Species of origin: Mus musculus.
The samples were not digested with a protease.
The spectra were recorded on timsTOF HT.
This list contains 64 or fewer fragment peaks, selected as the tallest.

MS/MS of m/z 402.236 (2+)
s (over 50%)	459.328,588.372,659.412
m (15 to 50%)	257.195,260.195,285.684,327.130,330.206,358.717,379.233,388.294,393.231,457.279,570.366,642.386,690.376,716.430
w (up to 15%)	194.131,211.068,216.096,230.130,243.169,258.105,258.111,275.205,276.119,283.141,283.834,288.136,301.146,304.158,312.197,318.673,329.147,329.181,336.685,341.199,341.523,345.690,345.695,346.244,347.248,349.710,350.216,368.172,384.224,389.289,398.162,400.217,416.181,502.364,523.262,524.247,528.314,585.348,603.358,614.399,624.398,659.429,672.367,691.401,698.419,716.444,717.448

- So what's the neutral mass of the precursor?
  802.457 Da, the result of (m/z minus 1.00728) times 2.

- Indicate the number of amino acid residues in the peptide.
  Peptide length = 8 residues.

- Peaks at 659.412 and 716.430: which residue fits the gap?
  The gap comes to 57.018. The residue that fits is glycine (G), residue mass 57.021.

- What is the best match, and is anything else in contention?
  {"SGAEAKKL": "99%"}

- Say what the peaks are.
  y2 (260.195); y3 (388.294); y4 (459.328); y5 (588.372); y6 (659.412); y6^2 (330.206); y7 (716.430); y7^2 (358.717); b3 (216.096); b5 (416.181); b7 (672.367); b7^2 (336.685); y2-NH3 (243.169); y5-H2O (570.366); y5-H2O^2 (285.684); y6-NH3 (642.386); y7-H2O (698.419); y7-H2O^2 (349.710); b4-H2O (327.130); b5-H2O (398.162); p-H2O^2 (393.231); internal-KK (257.195); internal-GAEA (329.147); internal-EAK (329.181); internal-AEAK (400.217); internal-EAKK (457.279)

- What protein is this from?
  DNA polymerase beta (Polb, Q8K409), residues 55 to 62.

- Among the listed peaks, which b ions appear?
  b3, b5 and b7.

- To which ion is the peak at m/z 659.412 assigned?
  The peak at m/z 659.412 comes from y6, that is, the last 6 residues (AEAKKL), charge 1+.